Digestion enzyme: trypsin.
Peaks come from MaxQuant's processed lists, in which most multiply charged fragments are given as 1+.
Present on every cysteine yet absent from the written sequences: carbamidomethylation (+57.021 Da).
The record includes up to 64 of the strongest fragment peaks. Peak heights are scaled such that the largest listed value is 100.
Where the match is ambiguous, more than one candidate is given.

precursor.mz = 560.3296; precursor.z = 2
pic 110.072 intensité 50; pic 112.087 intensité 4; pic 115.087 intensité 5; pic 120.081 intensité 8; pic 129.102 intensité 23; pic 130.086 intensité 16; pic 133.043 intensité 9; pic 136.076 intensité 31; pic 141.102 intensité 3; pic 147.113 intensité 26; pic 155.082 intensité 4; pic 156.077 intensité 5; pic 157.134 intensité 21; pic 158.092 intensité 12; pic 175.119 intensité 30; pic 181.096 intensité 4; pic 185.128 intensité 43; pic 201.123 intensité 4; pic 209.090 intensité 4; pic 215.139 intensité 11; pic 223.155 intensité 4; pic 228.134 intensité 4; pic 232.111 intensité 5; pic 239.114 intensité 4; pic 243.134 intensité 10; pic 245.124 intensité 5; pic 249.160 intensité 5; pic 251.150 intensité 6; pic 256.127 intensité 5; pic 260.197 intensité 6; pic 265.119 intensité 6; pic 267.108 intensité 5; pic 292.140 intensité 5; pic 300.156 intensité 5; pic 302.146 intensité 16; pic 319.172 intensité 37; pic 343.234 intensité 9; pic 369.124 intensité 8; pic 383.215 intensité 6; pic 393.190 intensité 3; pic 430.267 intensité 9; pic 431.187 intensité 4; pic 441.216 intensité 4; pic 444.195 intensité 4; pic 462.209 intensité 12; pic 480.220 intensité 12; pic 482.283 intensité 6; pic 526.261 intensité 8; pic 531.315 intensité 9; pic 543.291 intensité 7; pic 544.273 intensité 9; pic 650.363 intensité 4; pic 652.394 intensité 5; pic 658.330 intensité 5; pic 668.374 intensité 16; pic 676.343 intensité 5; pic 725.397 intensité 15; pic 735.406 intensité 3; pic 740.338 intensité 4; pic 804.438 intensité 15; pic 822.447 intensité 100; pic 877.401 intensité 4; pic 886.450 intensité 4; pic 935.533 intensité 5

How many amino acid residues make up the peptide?
The peptide is 11 residues long.

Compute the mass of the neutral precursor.
Neutral mass = 2 × (m/z − 1.00728) = 1118.645 Da.

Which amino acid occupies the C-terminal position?
K = lysine.

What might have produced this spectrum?
LAIPGHTSPVK (99%)

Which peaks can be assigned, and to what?
y1 = 147.113 | y3 = 343.234 | y4 = 430.267 | y5 = 531.315 | y6 = 668.374 | y7 = 725.397 | y8 = 822.447 | y9 = 935.533 | b2 = 185.128 | y1-H2O = 129.102 | y1-NH3 = 130.086 | y6-H2O = 650.363 | y8-H2O = 804.438 | a2 = 157.134 | int PG = 155.082 | int HT = 239.114 | int PGH = 292.140 | int PGHT = 393.190 | int PGHTS = 480.220 | imm. H = 110.072